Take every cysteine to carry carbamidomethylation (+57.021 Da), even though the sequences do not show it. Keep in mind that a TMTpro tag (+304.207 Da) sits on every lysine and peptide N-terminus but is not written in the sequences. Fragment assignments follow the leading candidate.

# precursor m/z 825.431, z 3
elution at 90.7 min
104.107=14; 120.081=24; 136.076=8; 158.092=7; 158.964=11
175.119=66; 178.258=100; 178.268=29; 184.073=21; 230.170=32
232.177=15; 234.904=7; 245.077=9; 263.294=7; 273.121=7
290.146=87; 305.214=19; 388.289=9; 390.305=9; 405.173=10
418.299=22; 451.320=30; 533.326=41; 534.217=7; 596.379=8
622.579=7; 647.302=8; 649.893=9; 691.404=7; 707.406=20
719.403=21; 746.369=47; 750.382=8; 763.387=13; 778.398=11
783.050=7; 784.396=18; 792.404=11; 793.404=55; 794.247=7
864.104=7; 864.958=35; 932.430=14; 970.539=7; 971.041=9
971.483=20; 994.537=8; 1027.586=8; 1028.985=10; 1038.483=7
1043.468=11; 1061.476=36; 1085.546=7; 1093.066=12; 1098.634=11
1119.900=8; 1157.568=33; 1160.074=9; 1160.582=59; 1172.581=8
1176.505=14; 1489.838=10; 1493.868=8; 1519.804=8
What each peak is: 175.119 is y1 +R, 290.146 is y2 +D, 405.173 is y3 +D, 534.217 is y4 +E, 647.302 is y5 +L, 746.369 is y6 +V, 932.430 is y8 +AD, 1061.476 is y9 +E, 1176.505 is y10 +D, 971.483 is y13^2+ +WFK, 1028.985 is y14^2+ +D, 418.299 is b1 +I, 533.326 is b2 +D, 719.403 is b3 +W, 649.893 is b5^2+ +FK, 707.406 is b6^2+ +D, 864.958 is b9^2+ +EAD, 971.041 is b11^2+ +VL, 1093.066 is b13^2+ +ED, 158.092 is y1-NH3, 273.121 is y2-NH3, 1043.468 is y9-H2O, 390.305 is a1, 691.404 is a3, 245.077 is internal DE, 120.081 is F immonium, 305.214 is intact tag
Putative peptide: IDWFKDEADVLEDDR 99%
Monoisotopic mass: 2473.2622 Da
Share of listed intensity explained: 48%
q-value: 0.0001
Source protein: Titin (Ttn, A2ASS6)
Taxon: Mus musculus
Residues whose order the peaks leave open: F4-K5, A8-D9

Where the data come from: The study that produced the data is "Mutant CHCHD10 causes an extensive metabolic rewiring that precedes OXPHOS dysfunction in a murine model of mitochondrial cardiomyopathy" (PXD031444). Sample species: Mus musculus. Recorded for this sample: material: heart. Protease for the digest: trypsin. Acquisition: HCD on Orbitrap Fusion Lumos.